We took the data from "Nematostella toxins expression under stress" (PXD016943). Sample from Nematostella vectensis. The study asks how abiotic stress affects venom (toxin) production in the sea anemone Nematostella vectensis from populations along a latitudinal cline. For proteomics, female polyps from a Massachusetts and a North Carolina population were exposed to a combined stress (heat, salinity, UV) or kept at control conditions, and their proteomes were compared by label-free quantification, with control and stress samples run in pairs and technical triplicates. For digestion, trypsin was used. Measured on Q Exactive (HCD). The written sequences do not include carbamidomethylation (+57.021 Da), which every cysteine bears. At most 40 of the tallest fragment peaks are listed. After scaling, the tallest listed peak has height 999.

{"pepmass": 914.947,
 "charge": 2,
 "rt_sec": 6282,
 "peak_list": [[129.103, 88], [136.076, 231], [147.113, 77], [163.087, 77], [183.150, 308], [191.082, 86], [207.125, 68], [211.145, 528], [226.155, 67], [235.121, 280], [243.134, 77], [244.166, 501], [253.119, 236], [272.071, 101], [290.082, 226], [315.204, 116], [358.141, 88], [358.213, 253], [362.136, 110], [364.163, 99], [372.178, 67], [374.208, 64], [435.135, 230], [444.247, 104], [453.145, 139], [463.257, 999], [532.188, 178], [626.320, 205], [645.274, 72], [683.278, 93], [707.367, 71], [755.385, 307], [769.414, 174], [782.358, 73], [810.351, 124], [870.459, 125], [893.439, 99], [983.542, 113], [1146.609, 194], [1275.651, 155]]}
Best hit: (+43.01)-FEPHEYLTPIDEAPK - 85%; something else - 15%
Mods: carbamylation on the N-terminus | Chemical formula: C84H121N19O27 | Matched intensity: 36% | Bonds covered: 11 of 14 | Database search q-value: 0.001 | Protein: Rho GDP-dissociation inhibitor 3 (NEMVEDRAFT_v1g170702, A7SHH6) | Taxon: Nematostella vectensis | Precursor neutral mass: 1827.879 Da | Stretches of unproven order: P3-H4, P9-D11
Annotation:
- 129.103: y1-H2O
- 136.076: Y immonium
- 147.113: y1
- 163.087: a1
- 191.082: b1
- 226.155: y2-H2O
- 244.166: y2
- 315.204: y3
- 364.163: int(EPH)
- 444.247: y4
- 683.278: b5
- 755.385: y13^2
- 769.414: y7
- 870.459: y8
- 983.542: y9
- 1146.609: y10
- 1275.651: y11